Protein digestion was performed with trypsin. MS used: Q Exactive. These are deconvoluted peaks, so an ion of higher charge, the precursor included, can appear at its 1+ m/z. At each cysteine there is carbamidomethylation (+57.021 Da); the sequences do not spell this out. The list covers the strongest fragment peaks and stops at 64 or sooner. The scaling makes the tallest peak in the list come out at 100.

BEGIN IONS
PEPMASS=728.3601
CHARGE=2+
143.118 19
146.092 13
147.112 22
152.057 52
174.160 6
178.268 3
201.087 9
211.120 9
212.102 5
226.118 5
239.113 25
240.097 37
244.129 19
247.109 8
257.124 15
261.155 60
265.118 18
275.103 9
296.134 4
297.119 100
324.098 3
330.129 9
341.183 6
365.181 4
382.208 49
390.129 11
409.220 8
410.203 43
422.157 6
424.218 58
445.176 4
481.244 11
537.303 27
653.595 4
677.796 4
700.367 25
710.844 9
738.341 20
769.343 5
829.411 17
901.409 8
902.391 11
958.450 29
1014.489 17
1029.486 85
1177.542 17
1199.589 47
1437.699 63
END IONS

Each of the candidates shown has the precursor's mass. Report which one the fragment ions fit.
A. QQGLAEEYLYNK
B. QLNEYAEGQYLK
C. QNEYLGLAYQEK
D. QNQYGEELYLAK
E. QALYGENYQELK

Option A, QQGLAEEYLYNK. Matched b and y ions stand at 10 for A, 1 for B, 1 for C, 1 for D and 1 for E.

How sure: firm, 99%
Peak identities: 147.112 (y1), 201.087 (int(AE)), 239.113 (b2-H2O), 240.097 (b2-NH3), 244.129 (y2-NH3), 257.124 (b2), 261.155 (y2), 296.134 (b3-H2O), 297.119 (b3-NH3), 330.129 (int(AEE)), 409.220 (b4-H2O), 410.203 (b4-NH3), 422.157 (int(EEY)), 424.218 (y3), 481.244 (b5-NH3), 537.303 (y4), 700.367 (y5), 738.341 (b7-H2O), 829.411 (y6), 901.409 (b8-H2O), 902.391 (b8-NH3), 958.450 (y7), 1014.489 (b9-H2O), 1029.486 (y8), 1177.542 (b10-H2O), 1199.589 (y10)